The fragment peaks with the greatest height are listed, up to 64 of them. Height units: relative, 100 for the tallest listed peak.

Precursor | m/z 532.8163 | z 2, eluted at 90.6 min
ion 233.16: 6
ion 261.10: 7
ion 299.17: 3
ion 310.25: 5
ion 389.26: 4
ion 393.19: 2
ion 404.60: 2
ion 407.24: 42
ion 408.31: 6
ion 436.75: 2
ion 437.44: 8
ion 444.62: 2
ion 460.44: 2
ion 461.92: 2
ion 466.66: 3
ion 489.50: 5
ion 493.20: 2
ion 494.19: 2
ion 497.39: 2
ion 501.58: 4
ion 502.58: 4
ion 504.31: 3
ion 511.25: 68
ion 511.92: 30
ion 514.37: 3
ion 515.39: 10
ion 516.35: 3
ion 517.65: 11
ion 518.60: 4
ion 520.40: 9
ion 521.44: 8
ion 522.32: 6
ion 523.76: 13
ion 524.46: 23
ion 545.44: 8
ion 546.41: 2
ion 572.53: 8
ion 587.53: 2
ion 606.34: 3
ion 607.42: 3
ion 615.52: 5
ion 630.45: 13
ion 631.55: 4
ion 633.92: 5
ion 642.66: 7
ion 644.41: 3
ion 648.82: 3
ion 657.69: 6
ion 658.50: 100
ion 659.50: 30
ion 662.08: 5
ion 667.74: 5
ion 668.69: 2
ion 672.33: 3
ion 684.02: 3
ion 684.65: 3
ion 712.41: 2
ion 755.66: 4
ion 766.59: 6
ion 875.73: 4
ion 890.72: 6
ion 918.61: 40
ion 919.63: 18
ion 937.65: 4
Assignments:
  658.50 b5
  407.24 y3
  918.61 b7
  659.50 b5 13C
  919.63 b7 13C
  523.76 parent-H2O++
  630.45 a5
  520.40 y4
  545.44 b4
  408.31 y3 13C
  766.59 y6
  310.25 y2
  389.26 y3-H2O
  755.66 b6
  299.17 b2
  546.41 b4 13C
Likeliest peptide: [Carbamyl]-VRVFLPYK - good, 85% / something else - speculative, 15%
Mods: carbamylation on the N-terminus
Molecular formula: C52H81N13O11
Intensity explained: 49%
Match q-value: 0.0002
Organism: Bacillus subtilis
Stretches of unproven order: V1-R2, V3-F4

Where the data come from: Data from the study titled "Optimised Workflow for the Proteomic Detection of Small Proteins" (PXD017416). Organism(s): Bacillus subtilis subsp. subtilis str. 168. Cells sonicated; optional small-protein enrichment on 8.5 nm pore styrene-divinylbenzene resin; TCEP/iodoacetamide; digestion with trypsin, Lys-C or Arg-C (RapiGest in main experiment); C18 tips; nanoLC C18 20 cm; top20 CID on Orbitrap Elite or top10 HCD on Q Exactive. Sample details: strain: 168 trp+; material: cells; extract: Lys-C digest; method: LTQ Orbitrap Elite, CID. The proteins underwent trypsin digestion. The technique used to fragment the peptides was CID. Expect fragment mass errors of up to 0.5 m/z.